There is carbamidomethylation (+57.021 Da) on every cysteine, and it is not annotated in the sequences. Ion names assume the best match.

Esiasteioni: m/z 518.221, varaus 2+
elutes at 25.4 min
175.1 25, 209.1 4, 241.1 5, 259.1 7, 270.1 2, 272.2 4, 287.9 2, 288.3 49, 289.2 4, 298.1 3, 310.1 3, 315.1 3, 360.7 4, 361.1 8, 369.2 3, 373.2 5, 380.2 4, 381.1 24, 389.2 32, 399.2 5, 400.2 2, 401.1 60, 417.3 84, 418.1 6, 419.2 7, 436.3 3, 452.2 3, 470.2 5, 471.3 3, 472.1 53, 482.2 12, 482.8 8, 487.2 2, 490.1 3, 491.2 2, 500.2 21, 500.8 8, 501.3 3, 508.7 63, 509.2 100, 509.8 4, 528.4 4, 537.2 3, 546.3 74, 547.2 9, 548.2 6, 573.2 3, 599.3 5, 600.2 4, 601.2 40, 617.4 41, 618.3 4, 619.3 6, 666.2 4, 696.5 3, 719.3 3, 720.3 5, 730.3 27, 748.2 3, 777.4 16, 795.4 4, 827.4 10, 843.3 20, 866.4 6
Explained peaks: 175.1 (y1); 288.3 (y2); 417.3 (y3); 546.3 (y4); 617.4 (y5); 777.4 (y6); 389.2 (y6++); 259.1 (b2); 419.2 (b3); 490.1 (b4); 619.3 (b5); 748.2 (b6); 528.4 (y4-H2O); 599.3 (y5-H2O); 241.1 (b2-H2O); 401.1 (b3-H2O); 472.1 (b4-H2O); 601.2 (b5-H2O); 730.3 (b6-H2O); 843.3 (b7-H2O); 509.2 (prec-H2O++); 418.1 (y3 isotope); 547.2 (y4 isotope); 618.3 (y5 isotope)
Best match: EECAEELR
Estimated probability: 0.99
Close rivals: none close
Formula: C40H66N12O18S; Bond coverage: 6 of 7; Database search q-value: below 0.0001; Protein: 60S ribosomal protein L36 (AB1Y20_011122, A0AB34ILQ6); Location: 125-132; Precursor neutral mass: 1034.427 Da; Order not shown by the fragments: none

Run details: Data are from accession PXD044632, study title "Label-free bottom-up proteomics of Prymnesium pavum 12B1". organism=Prymnesium parvum. Sample conditions: strain: 12B1; material: lyophilized cell pellet; extract: tryptic peptides (urea/SDS lysate). Enzymatic digestion was performed using trypsin. Acquisition: CID on Orbitrap Fusion. Low-resolution MS/MS; allow 0.5 m/z on fragment masses.